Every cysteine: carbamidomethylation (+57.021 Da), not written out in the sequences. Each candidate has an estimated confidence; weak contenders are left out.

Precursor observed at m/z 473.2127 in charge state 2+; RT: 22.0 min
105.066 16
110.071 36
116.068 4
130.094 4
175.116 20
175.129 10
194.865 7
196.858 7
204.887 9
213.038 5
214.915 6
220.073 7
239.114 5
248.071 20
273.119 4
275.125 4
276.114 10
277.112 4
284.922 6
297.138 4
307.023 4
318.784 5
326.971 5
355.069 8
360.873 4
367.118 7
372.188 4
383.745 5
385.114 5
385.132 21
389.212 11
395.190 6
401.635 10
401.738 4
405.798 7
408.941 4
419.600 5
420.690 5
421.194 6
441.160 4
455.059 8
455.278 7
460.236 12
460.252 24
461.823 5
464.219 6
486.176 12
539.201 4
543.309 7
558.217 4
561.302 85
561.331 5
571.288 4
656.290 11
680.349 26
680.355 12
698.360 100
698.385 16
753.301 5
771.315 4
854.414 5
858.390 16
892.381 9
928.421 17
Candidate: SCHTAVDR, probability 99%
Theoretical neutral mass: 944.4134 Da
Error: -2.7 ppm
Share of listed intensity explained: 59%
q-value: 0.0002
Identified fragments:
- 110.07: Imm-H
- 175.12: y1
- 220.07: a2
- 239.11: HT internal
- 248.07: b2
- 273.12: y2-NH3
- 367.12: b3-H2O
- 372.19: y3-NH3
- 385.13: b3
- 389.21: y3
- 420.69: y7-H2O++
- 460.25: y4
- 486.18: b4
- 539.20: b5-H2O
- 561.30: y5
- 656.29: b6
- 680.35: y6-H2O
- 698.36: y6
- 753.30: b7-H2O
- 771.32: b7
- 858.39: y7

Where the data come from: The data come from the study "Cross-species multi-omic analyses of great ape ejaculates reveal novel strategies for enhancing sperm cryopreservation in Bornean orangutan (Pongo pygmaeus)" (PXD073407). Species listed for the study: Pan troglodytes and Pongo pygmaeus. Sample details: material: seminal plasma. Protease: trypsin. Measured on Orbitrap Fusion.